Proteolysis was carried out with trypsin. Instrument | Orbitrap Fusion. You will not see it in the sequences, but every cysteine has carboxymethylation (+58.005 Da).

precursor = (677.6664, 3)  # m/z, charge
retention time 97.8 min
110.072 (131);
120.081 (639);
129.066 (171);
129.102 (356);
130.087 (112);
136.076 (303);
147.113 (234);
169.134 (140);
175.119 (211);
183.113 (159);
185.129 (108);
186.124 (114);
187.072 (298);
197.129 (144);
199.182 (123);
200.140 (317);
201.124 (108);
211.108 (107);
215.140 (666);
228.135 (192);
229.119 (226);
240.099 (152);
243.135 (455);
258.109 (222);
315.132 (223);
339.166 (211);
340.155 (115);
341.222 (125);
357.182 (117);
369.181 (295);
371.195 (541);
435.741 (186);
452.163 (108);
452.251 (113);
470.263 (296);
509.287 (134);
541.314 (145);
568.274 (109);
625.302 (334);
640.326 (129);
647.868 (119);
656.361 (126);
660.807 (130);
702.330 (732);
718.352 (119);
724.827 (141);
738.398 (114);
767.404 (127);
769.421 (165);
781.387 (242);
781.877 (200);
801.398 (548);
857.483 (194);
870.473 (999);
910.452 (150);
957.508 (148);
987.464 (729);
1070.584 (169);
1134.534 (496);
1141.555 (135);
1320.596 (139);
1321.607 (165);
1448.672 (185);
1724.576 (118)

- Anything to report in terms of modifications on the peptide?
  None to report.

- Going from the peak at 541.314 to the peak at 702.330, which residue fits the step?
  The difference is 161.016, which corresponds to cysteine (C) with carboxymethylation, residue mass 161.015.

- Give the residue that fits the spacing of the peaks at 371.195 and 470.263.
  That is a gap of 99.068, so it matches valine (V) (residue mass 99.068).

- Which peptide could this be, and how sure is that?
  IEQVIGAGEFGEVCSGHLK
Assignment confidence: 99%

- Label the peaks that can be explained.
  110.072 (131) immonium H;
120.081 (639) immonium F;
129.066 (171) int(GA);
129.102 (356) y1-H2O+;
130.087 (112) y1-NH3+;
136.076 (303) none;
147.113 (234) y1+;
169.134 (140) none;
175.119 (211) none;
183.113 (159) none;
185.129 (108) none;
186.124 (114) none;
187.072 (298) int(GE);
197.129 (144) none;
199.182 (123) none;
200.140 (317) int(QV-CO);
201.124 (108) int(EV-CO);
211.108 (107) int(EV-H2O);
215.140 (666) a2+;
228.135 (192) int(QV);
229.119 (226) int(EV);
240.099 (152) int(EQ-H2O);
243.135 (455) b2+;
258.109 (222) int(EQ);
315.132 (223) int(GAGE);
339.166 (211) int(EQV-H2O);
340.155 (115) none;
341.222 (125) int(QVI);
357.182 (117) int(EQV);
369.181 (295) none;
371.195 (541) b3+;
435.741 (186) none;
452.163 (108) none;
452.251 (113) b4-H2O+;
470.263 (296) b4+;
509.287 (134) none;
541.314 (145) y5+;
568.274 (109) none;
625.302 (334) none;
640.326 (129) none;
647.868 (119) none;
656.361 (126) none;
660.807 (130) y12++;
702.330 (732) y6+;
718.352 (119) none;
724.827 (141) y14++;
738.398 (114) none;
767.404 (127) none;
769.421 (165) none;
781.387 (242) y15++;
781.877 (200) none;
801.398 (548) y7+;
857.483 (194) none;
870.473 (999) none;
910.452 (150) none;
957.508 (148) none;
987.464 (729) y9+;
1070.584 (169) none;
1134.534 (496) y10+;
1141.555 (135) none;
1320.596 (139) y12+;
1321.607 (165) y12+ iso1;
1448.672 (185) y14+;
1724.576 (118) none

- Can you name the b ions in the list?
  b2, b3 and b4.

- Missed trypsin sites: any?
  Zero.

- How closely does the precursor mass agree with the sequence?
  The error is -0.3 ppm, given a calculated m/z of 677.6666.